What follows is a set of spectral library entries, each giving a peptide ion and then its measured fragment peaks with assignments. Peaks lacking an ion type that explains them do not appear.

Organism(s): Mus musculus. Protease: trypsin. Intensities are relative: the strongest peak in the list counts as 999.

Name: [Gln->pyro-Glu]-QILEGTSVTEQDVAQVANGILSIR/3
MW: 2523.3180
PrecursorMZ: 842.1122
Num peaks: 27
101.071 213 immonium Q
102.055 228 immonium E
175.119 456 y1
200.103 316 internal AQ
200.139 252 internal QV-CO
228.134 191 internal QV
243.133 766 internal LE
244.091 199 internal QD
300.154 333 internal LEG
338.207 828 b3
375.235 601 y3
467.250 324 b4
474.181 305 internal TEQD
488.319 629 y4
524.273 235 b5
607.305 223 b6-H2O
625.319 388 b6
658.425 555 y6
694.339 230 b7-H2O
772.470 909 y7
793.405 253 b8-H2O
826.481 202 y8-NH3
942.577 999 y9
1070.630 793 y10
1141.670 971 y11
1240.734 293 y12
1355.765 287 y13
Confidence: confident, 99%

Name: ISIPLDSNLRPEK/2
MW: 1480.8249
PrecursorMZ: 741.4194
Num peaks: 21
129.102 165 y1-H2O
130.086 52 y1-NH3
147.113 101 y1
173.129 58 a2
183.113 44 b2-H2O
183.149 137 internal IP-CO
201.123 200 b2
211.143 74 internal IP
296.196 117 b3-H2O
326.171 82 internal PLD
373.208 54 y3
536.296 46 y9++
575.817 56 y10-H2O++
576.308 41 y10-NH3++
584.819 999 y10++
641.364 97 y11++
843.469 132 y7
958.496 199 y8
1071.580 109 y9
1151.600 48 y10-NH3
1168.630 697 y10
Confidence: confident, 99%